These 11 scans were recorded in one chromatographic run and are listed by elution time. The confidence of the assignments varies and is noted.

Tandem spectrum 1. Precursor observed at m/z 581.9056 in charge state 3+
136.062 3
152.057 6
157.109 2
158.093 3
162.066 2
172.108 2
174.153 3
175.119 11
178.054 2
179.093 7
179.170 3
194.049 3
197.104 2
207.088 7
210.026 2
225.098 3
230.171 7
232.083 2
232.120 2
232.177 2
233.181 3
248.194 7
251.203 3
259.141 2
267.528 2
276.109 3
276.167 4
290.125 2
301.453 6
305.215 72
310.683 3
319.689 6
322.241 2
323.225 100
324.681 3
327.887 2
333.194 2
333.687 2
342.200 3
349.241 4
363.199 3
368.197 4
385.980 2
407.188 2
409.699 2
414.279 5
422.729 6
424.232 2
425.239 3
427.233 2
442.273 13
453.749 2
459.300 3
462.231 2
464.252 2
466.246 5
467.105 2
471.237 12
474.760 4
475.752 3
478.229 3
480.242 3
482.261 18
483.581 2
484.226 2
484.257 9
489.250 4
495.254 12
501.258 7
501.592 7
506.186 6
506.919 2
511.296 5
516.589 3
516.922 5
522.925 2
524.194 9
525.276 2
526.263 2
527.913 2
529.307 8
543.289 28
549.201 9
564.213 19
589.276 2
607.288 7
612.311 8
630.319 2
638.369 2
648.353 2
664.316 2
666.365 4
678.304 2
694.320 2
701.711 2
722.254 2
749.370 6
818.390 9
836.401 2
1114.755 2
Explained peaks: y_1 +R 175.119, y_2 +T 276.167, y_3 +S 363.199, y_5 +PM[Oxidation] 607.288, b_1 +[TMTpro]-H 442.273, b_2 +S 529.307, b_3 +H 666.365, b_3(2+) 333.687, y_1-H2O 157.109, y_1-NH3 158.093, y_2-NH3 259.141, y_5-CH4SO 543.289, y_5-H2O 589.276, y_7-H3PO4(2+) 407.188, b_2-H2O 511.296, b_3-H2O 648.353, b_3-H2O(2+) 324.681, b_4-H3PO4(2+) 368.197, a_1 414.279, a_3 638.369, tag ion 305.215
Candidate sequences:
#1 [TMTpro]-HSHS[Phospho]HS[Phospho]PM[Oxidation]STR [90%]
Explained intensity: 30%
Observed mass: 1742.695 Da

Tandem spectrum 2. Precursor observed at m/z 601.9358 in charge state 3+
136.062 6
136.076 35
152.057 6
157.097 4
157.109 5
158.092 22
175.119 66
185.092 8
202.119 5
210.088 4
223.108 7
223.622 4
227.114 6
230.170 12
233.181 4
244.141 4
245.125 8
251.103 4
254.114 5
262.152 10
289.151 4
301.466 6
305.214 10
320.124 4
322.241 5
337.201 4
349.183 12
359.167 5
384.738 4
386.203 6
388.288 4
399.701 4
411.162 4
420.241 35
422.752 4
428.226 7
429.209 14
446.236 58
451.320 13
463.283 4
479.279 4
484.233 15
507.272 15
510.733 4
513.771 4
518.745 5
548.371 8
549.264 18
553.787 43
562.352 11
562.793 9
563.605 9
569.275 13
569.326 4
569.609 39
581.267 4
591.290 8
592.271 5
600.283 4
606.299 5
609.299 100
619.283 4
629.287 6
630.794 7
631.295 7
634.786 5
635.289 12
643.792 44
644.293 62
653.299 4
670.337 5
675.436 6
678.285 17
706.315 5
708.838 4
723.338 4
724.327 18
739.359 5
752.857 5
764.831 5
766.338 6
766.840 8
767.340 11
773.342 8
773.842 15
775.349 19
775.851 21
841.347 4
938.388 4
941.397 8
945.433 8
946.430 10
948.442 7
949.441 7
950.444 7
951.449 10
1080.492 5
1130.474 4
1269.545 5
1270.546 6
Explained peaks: y_1 +R 175.119, y_2 +S 262.152, y_3 +S 349.183, y_4 +P 446.236, y_4(2+) 223.622, y_5 +Y 609.299, y_6 +D 724.327, y_8(2+) +SR 484.233, b_1 +[TMTpro]-D 420.241, b_2 +S 507.272, b_3 +Y 670.337, y_1-H2O 157.109, y_1-NH3 158.092, y_2-H2O 244.141, y_2-NH3 245.125, y_4-H2O 428.226, y_4-NH3 429.209, y_5-H2O 591.290, y_5-NH3 592.271, y_6-H2O 706.315, y_8-H2O 949.441, y_9-H3PO4(2+) 518.745, y_11-H3PO4(2+) 643.792, b_4-H3PO4 739.359, b_7-H3PO4(2+) 549.264, b_8-H3PO4(2+) 630.794, a_2 479.279, precursor-H3PO4(3+) 569.275, internal PS-CO 157.097, internal PS 185.092, internal SY-CO 223.108, internal SY 251.103, internal SRD 359.167, immonium Y 136.076, tag ion 305.214, b_8-H3PO4(2+) 13C 631.295, y_11-H3PO4(2+) 13C 644.293, y_8-H2O 13C 950.444
Candidate sequences:
#1 [TMTpro]-DSYS[Phospho]SRDYPSSR [95%]
Explained intensity: 58%
Observed mass: 1802.786 Da

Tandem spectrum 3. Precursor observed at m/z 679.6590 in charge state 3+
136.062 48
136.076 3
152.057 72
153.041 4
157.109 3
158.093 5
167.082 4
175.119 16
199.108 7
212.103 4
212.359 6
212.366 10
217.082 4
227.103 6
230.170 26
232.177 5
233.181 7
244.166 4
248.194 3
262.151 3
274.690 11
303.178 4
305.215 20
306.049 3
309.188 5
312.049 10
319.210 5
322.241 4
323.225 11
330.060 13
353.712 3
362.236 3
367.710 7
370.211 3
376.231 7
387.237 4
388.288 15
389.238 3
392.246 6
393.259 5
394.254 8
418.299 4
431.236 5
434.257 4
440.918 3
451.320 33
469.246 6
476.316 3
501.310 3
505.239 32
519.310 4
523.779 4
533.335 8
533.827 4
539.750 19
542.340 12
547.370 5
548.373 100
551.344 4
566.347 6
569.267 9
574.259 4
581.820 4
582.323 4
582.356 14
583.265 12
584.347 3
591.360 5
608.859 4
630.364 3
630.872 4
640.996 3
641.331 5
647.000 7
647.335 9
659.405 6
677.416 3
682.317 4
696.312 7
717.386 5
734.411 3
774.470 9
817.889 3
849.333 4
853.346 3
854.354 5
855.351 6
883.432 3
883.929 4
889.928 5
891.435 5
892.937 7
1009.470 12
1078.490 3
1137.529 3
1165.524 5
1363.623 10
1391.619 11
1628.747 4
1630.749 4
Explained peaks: y_1 +K[TMTpro] 451.320, y_2 +P 548.373, y_2(2+) 274.690, y_3 +E 677.416, y_4 +P 774.470, b_1 +[TMTpro]-G 362.236, b_4 +RSE 734.411, b_4(2+) 367.710, b_6 +C[Carbamidomethyl]D 1009.470, b_6(2+) 505.239, y_3-H2O 659.405, b_2-NH3 501.310, b_4-NH3 717.386, b_7-H3PO4 1078.490, b_7-H3PO4(2+) 539.750, b_8-H3PO4 1165.524, b_8-H3PO4(2+) 583.265, b_10-H3PO4 1391.619, b_10-H3PO4(2+) 696.312, precursor-H3PO4(3+) 647.000, tag ion 305.215, precursor-H3PO4(3+) 13C 647.335
Candidate sequences:
#1 [TMTpro]-GRSEC[Carbamidomethyl]DS[Phospho]SPEPK[TMTpro] [90%]
#2 [TMTpro]-GRSEC[Carbamidomethyl]DSS[Phospho]PEPK[TMTpro] [10%]
Same sequence; the site is what is uncertain.
Explained intensity: 37%
Observed mass: 2035.955 Da

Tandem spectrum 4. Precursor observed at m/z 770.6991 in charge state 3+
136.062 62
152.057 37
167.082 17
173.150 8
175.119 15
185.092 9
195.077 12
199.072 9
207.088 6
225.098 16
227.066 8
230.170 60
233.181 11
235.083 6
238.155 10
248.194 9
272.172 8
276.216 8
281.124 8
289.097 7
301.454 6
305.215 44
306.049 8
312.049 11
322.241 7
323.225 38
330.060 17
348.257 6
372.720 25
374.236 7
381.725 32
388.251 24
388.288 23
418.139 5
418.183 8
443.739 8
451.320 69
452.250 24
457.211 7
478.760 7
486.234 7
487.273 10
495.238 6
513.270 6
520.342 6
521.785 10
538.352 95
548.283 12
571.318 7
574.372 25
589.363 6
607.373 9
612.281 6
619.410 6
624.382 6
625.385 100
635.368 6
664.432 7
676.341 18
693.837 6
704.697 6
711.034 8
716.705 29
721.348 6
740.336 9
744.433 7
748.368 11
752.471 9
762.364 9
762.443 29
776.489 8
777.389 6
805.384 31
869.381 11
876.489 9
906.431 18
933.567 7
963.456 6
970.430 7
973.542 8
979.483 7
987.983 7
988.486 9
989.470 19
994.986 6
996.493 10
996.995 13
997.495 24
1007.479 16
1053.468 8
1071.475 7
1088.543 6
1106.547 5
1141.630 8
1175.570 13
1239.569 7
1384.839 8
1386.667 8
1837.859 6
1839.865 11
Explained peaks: y_1 +K[TMTpro] 451.320, y_2 +S 538.352, y_3 +S 625.385, y_4 +H 762.443, y_4(2+) 381.725, y_5 +N 876.489, y_6 +P 973.542, y_6(2+) 487.273, y_10(2+) 721.348, b_1 +[TMTpro]-M[Oxidation] 452.250, b_2 +C[Carbamidomethyl] 612.281, b_3 +Q 740.336, b_4 +E 869.381, b_5 +T 970.430, b_6 +T 1071.475, y_2-H2O 520.342, y_3-H2O 607.373, y_4-H2O 744.433, y_4-H2O(2+) 372.720, y_6-NH3(2+) 478.760, y_7-H3PO4(2+) 521.785, y_8-H3PO4 1141.630, y_8-H3PO4(2+) 571.318, b_2-CH4SO 548.283, b_3-CH4SO 676.341, b_4-CH4SO 805.384, b_5-CH4SO 906.431, b_6-CH4SO 1007.479, b_6-H2O 1053.468, b_7-CH4SO 1106.547, b_8-H3PO4 1239.569, internal C[Carbamidomethyl]QE 418.139, tag ion 305.215
Candidate sequences:
#1 [TMTpro]-M[Oxidation]C[Carbamidomethyl]QETTVS[Phospho]PNHSSK[TMTpro] [99%]
Explained intensity: 45%
Observed mass: 2309.075 Da

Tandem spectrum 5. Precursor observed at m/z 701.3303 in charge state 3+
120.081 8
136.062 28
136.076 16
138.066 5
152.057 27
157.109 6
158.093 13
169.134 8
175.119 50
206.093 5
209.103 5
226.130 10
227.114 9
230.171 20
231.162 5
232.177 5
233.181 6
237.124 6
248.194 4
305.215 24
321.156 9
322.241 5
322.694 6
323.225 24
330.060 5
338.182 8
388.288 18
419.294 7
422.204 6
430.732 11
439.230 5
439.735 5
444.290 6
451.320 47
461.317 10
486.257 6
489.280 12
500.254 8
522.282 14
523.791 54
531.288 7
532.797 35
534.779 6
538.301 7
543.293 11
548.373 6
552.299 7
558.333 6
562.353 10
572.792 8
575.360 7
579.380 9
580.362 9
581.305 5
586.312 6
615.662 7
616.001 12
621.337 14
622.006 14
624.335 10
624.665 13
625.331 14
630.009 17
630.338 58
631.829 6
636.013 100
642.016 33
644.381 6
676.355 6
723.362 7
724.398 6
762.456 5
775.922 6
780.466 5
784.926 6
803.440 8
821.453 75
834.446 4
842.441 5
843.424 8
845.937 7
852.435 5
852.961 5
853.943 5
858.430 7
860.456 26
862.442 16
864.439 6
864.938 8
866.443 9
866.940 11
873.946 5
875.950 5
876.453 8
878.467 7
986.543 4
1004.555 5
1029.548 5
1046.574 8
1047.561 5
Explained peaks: y_1 +R 175.119, y_2 +Y 338.182, y_3 +T 439.230, y_4 +V 538.301, y_5 +S 625.331, y_6 +V 724.398, y_7 +P 821.453, y_8(2+) +R 489.280, b_1 +[TMTpro]-R 461.317, b_1(2+) 231.162, b_2 +N 575.360, b_4(2+) +S[Phospho]T 422.204, y_1-H2O 157.109, y_1-NH3 158.093, y_2-NH3 321.156, y_7-H2O 803.440, y_9-H3PO4 1046.574, y_9-H3PO4(2+) 523.791, y_10-H3PO4(2+) 581.305, y_11-H3PO4(2+) 631.829, b_2-NH3 558.333, b_3-H3PO4 644.381, b_3-H3PO4(2+) 322.694, b_5-H3PO4 860.456, b_5-H3PO4(2+) 430.732, immonium Y 136.076, tag ion 305.215
Candidate sequences:
#1 [TMTpro]-RNS[Phospho]TDS[Phospho]RPVSVTYR [95%]
Explained intensity: 32%
Observed mass: 2100.969 Da

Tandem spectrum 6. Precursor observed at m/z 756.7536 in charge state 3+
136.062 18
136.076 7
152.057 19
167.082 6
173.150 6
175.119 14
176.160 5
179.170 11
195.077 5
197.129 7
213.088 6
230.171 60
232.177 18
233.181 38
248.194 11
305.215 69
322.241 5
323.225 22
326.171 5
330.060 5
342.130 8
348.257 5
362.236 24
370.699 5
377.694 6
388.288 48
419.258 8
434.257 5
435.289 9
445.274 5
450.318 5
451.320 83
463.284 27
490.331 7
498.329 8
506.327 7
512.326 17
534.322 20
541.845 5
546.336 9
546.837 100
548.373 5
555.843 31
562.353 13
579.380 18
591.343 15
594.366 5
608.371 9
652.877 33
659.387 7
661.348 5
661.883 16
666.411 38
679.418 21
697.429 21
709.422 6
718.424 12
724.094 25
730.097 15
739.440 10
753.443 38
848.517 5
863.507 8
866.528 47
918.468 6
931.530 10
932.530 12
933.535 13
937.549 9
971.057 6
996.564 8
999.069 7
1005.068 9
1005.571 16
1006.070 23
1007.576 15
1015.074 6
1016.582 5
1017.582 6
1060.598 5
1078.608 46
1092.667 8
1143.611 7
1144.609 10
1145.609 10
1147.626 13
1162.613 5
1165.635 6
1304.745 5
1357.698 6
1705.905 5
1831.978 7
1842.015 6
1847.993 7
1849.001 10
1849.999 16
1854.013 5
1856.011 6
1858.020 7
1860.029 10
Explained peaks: y_1 +K[TMTpro] 451.320, y_2 +Q 579.380, y_3 +S 666.411, y_4 +S 753.443, y_5 +L 866.528, y_7 +PD 1078.608, b_1 +[TMTpro]-G 362.236, b_2 +T 463.284, b_3 +A 534.322, b_4 +G 591.343, b_5(2+) +K[TMTpro] 512.326, y_2-NH3 562.353, y_5-H2O 848.517, y_7-H2O 1060.598, y_8-H3PO4 1147.626, b_2-H2O 445.274, b_6-H3PO4 1092.667, b_6-H3PO4(2+) 546.837, b_8-H3PO4 1304.745, b_8-H3PO4(2+) 652.877, b_9-H3PO4(2+) 709.422, a_2 435.289, a_3 506.327, precursor-H3PO4(3+) 724.094, internal PD 213.088, internal PDL 326.171, internal GK[TMTpro] 490.331, tag ion 305.215
Candidate sequences:
#1 [TMTpro]-GTAGK[TMTpro]S[Phospho]PDLSSQK[TMTpro] [99%]
Explained intensity: 46%
Observed mass: 2267.239 Da

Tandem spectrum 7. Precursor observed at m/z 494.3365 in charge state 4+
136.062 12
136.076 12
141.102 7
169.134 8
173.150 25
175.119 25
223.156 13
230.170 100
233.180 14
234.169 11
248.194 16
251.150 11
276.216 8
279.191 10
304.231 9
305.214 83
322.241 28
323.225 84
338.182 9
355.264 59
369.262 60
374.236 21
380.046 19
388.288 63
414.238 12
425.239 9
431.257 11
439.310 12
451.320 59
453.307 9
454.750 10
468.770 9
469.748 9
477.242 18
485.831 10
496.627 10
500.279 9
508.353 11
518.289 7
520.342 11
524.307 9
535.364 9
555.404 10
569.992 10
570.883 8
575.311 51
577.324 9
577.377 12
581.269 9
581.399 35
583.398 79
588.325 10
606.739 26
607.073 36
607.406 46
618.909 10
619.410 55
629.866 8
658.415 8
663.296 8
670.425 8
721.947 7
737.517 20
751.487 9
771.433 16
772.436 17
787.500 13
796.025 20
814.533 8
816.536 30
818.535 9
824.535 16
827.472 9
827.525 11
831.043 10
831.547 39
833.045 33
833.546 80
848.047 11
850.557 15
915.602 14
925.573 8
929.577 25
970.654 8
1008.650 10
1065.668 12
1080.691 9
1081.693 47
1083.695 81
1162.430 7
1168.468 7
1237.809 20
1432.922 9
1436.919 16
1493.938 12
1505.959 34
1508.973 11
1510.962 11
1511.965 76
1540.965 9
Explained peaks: y_1 +K[TMTpro] 451.320, y_3 +SK[TMTpro] 970.654, y_3(2+) 485.831, y_4(2+) +V 535.364, y_5(2+) +A 570.883, y_6 +P 1237.809, y_6(2+) 619.410, b_1 +[TMTpro]-K[TMTpro] 737.517, b_1(2+) 369.262, b_3(2+) +PA 453.307, tag ion 305.214
Candidate sequences:
#1 [TMTpro]-K[TMTpro]PAVSK[TMTpro]K[TMTpro] [90%]
Explained intensity: 16%
Observed mass: 1973.317 Da

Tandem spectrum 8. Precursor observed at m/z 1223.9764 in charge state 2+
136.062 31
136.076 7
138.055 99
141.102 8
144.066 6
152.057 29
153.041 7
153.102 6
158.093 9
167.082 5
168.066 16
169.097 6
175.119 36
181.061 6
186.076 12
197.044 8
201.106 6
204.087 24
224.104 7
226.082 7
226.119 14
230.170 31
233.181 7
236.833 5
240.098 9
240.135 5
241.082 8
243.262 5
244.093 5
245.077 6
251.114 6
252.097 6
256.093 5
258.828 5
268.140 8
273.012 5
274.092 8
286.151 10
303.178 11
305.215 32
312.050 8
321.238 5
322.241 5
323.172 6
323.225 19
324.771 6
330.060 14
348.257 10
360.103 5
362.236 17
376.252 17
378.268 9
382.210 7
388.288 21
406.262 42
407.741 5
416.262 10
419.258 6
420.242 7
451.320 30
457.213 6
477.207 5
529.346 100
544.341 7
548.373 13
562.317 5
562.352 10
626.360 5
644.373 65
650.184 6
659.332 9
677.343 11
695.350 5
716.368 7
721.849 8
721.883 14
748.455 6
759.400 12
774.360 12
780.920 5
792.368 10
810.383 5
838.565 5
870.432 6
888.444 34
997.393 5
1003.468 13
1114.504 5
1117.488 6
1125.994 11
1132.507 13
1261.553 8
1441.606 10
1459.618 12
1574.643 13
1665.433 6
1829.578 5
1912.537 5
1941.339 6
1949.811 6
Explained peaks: y_1 +R 175.119, y_2 +Q 303.178, y_3 +L 416.262, y_4 +L 529.346, y_5 +D 644.373, y_6 +D 759.400, y_7 +E 888.444, y_8 +D 1003.468, y_9 +E 1132.507, y_10 +E 1261.553, b_1 +[TMTpro]-T 406.262, y_1-NH3 158.093, y_2-NH3 286.151, y_5-H2O 626.360, y_7-H2O 870.432, y_9-H2O 1114.504, y_12-H3PO4 1459.618, y_13-H3PO4 1574.643, b_3-H3PO4 562.317, b_4-H3PO4 677.343, b_5-H3PO4 792.368, a_1 378.268, internal DDE 360.103, tag ion 305.215
Candidate sequences:
#1 [TMTpro]-TSS[Phospho]DDES[Phospho]EEDEDDLLQR [75%]
#2 [TMTpro]-TS[Phospho]SDDES[Phospho]EEDEDDLLQR [25%]
Same sequence; the site is what is uncertain.
Observed mass: 2445.938 Da

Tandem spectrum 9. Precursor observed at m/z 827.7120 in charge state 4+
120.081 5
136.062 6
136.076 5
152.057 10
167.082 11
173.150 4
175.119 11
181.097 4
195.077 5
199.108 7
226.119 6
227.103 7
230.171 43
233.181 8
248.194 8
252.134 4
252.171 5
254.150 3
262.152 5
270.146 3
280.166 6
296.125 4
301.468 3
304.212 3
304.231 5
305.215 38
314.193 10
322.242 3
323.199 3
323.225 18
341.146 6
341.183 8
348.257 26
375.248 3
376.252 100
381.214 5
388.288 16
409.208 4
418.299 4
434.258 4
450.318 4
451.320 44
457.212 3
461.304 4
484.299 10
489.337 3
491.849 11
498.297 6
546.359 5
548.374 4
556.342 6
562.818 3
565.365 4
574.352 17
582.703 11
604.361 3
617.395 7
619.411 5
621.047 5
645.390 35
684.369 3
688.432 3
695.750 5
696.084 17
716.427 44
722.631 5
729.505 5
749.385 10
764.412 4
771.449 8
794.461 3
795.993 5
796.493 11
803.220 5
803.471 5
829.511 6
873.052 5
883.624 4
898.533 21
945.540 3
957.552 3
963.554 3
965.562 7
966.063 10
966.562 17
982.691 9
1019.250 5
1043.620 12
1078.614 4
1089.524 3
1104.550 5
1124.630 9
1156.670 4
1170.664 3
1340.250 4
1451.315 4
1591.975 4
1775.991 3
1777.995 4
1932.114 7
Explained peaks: y_1 +K[TMTpro] 451.320, y_2 +K[TMTpro] 883.624, y_3 +V 982.691, y_3(2+) 491.849, y_7(3+) 582.703, y_8(3+) +D 621.047, y_10(2+) +PQ 1043.620, y_10(3+) 696.084, y_12(2+) +PE 1156.670, y_12(3+) 771.449, b_1 +[TMTpro]-A 376.252, b_3 +PT 574.352, b_4 +A 645.390, b_5 +A 716.427, b_6 +L 829.511, b_3-H2O 556.342, b_7-H3PO4 898.533, b_9-H3PO4 1124.630, a_1 348.257, a_3 546.359, a_4 617.395, a_5 688.432, precursor-H3PO4(4+) 803.220, internal PT-H2O 181.097, internal PT 199.108, internal PQ 226.119, internal PE 227.103, internal PTA-H2O 252.134, internal PTA 270.146, internal PQD 341.146, internal PTAA 341.183, internal DSK[TMTpro]E 764.412, tag ion 305.215, precursor-H3PO4(4+) 13C 803.471
Candidate sequences:
#1 [TMTpro]-APTAALS[Phospho]PEPQDSK[TMTpro]EDVK[TMTpro]K[TMTpro] [99%]
Explained intensity: 55%
Observed mass: 3306.819 Da

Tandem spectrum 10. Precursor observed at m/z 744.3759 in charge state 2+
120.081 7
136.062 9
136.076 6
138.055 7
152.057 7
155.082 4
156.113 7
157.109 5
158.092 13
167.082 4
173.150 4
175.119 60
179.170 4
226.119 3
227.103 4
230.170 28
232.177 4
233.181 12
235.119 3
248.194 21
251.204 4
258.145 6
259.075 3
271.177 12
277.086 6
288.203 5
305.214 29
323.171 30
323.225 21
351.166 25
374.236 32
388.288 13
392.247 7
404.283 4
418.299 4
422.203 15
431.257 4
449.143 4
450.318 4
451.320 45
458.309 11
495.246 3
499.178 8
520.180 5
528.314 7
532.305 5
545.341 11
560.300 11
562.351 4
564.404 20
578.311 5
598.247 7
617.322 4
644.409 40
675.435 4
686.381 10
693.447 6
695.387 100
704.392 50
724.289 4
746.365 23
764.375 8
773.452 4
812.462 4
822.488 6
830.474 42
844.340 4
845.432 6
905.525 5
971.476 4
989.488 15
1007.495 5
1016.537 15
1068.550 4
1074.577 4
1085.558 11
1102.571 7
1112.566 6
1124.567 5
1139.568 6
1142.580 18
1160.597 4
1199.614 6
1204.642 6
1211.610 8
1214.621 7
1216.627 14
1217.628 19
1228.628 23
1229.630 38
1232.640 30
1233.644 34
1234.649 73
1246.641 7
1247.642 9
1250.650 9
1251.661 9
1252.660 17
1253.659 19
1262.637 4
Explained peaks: y_1 +R 175.119, y_2 +L 288.203, y_4 +GL 458.309, y_5 +S 545.341, y_6 +V 644.409, y_7 +E 773.452, y_8 +G 830.474, y_10 +GE 1016.537, b_5 844.340, y_1-H2O 157.109, y_1-NH3 158.092, y_2-NH3 271.177, y_5-NH3 528.314, y_8-H2O 812.462, b_2-H3PO4 431.257, b_3-H3PO4 560.300, b_4-H3PO4 617.322, b_5-H3PO4 746.365, b_6-H3PO4 845.432, b_8-H3PO4 989.488, b_9-H3PO4 1102.571, precursor-H3PO4(2+) 695.387, internal SGL 258.145, tag ion 305.214
Candidate sequences:
#1 [TMTpro]-S[Phospho]GEGEVSGLLR [99%]
Explained intensity: 33%
Observed mass: 1486.737 Da

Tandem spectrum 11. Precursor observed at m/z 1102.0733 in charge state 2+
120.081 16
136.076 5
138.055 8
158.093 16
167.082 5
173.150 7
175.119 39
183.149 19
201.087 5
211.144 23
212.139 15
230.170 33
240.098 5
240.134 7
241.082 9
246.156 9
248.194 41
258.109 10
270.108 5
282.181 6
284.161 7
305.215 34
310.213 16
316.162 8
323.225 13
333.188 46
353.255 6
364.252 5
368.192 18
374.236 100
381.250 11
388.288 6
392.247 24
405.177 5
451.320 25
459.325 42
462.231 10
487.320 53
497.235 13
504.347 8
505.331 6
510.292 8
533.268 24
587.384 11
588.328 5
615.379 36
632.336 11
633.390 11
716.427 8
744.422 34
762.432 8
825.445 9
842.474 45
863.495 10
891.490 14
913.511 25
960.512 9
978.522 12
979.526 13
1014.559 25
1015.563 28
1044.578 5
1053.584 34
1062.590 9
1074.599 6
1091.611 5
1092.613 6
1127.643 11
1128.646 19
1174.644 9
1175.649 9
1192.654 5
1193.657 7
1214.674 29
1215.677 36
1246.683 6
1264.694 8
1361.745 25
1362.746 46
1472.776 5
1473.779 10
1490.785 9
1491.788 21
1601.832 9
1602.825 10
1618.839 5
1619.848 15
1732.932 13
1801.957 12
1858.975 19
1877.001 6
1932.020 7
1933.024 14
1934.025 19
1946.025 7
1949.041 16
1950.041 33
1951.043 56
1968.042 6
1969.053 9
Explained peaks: y_1 +R 175.119, y_2 +A 246.156, y_3 +S 333.188, y_4 +E 462.231, y_5 +A 533.268, y_6 +V 632.336, y_8 +PL 842.474, y_9 +A 913.511, y_10 +T 1014.559, y_11 +L 1127.643, y_12 +S 1214.674, y_13 +F 1361.745, y_14 +E 1490.785, y_15 +Q 1618.839, y_1-NH3 158.093, y_3-NH3 316.162, y_8-NH3 825.445, y_14-H2O 1472.776, y_15-NH3 1601.832, b_2-H3PO4 487.320, b_3-H3PO4 615.379, b_4-H3PO4 744.422, b_5-H3PO4 891.490, b_6-H3PO4 978.522, b_7-H3PO4 1091.611, b_8-H3PO4 1192.654, internal APL 282.181, internal PLV 310.213, internal APLV 381.250, internal QEF 405.177, internal PLVAE 510.292, immonium F 120.081, tag ion 305.215, b_6-H3PO4 13C 979.526, y_10 13C 1015.563, b_7-H3PO4 13C 1092.613, b_8-H3PO4 13C 1193.657, y_12 13C 1215.677, y_15-NH3 13C 1602.825
Candidate sequences:
#1 [TMTpro]-S[Phospho]IQEFSLTAPLVAESAR [99%]
Explained intensity: 43%
Observed mass: 2202.132 Da

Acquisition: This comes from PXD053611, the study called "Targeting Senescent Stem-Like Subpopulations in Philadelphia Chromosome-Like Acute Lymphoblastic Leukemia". Sample origin: Mus musculus. Sample details: run type: fraction series; material: leukemia cells from xenograft; health: CRLF2-rearranged Ph-like B-cell acute lymphoblastic leukemia; treatment: ruxolitinib in vivo; extract: TiO2 phosphopeptide enrichment; mixed channels: ruxolitinib 0, 3, 7, 28, 56 days in two xenograft models; fraction: 12. The digestion used trypsin. Instrument: Q Exactive HF; fragmentation: HCD.